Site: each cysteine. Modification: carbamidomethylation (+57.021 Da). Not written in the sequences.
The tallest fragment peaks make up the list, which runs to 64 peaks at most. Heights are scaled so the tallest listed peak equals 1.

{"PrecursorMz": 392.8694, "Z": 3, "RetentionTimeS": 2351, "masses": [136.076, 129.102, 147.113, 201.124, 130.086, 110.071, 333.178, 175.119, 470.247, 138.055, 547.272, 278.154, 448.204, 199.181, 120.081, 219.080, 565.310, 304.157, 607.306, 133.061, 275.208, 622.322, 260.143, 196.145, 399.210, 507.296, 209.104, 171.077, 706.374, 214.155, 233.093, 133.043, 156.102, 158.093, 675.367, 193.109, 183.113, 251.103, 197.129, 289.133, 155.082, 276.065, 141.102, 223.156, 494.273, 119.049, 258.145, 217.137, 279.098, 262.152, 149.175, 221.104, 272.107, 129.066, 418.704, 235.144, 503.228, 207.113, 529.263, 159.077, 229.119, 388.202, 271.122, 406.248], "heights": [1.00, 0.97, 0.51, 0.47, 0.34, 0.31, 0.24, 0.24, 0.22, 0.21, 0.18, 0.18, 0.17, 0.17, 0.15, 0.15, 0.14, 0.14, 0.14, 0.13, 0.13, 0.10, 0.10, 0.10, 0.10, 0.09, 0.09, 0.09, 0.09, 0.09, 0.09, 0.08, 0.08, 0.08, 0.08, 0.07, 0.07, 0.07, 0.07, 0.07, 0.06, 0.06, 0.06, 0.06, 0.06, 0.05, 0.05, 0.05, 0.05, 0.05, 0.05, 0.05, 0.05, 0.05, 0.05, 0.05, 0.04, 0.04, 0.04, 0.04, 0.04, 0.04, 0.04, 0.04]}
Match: LLDCKVDGEK (99%)
Modifications: only the fixed ones
Theoretical neutral mass: 1175.5856 Da
Precursor mass error: +0.6 ppm
Cleavages seen: 5 of 9
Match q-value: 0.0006
From protein: Histidine--tRNA ligase (hisS, Q8RGJ5)
Location: 206-215
Taxon: Fusobacterium nucleatum
Precursor neutral mass: 1175.586 Da
Residues the ladder does not order: L1-C4, G8-E9
Fragment annotation: y1-H2O = 129.102, y1-NH3 = 130.086, imm(C(cam)) = 133.043, y1 = 147.113, a2 = 199.181, y2-H2O = 258.145, y3 = 333.178, y4 = 448.204, y5-H2O = 529.263, y5 = 547.272, y6 = 675.367

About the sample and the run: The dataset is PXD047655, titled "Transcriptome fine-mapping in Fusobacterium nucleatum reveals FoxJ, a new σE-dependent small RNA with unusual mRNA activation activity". Taxonomy: Fusobacterium nucleatum subsp. nucleatum ATCC 23726. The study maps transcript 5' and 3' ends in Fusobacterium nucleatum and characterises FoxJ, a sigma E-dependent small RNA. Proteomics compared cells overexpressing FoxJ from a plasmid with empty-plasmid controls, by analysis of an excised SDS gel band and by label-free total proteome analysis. Experimental condition: strain: ATCC 23726; material: cells; genome: NZ_CP028109.1. Proteolytic enzyme: trypsin. Acquisition details: instrument Orbitrap Fusion, fragmentation HCD.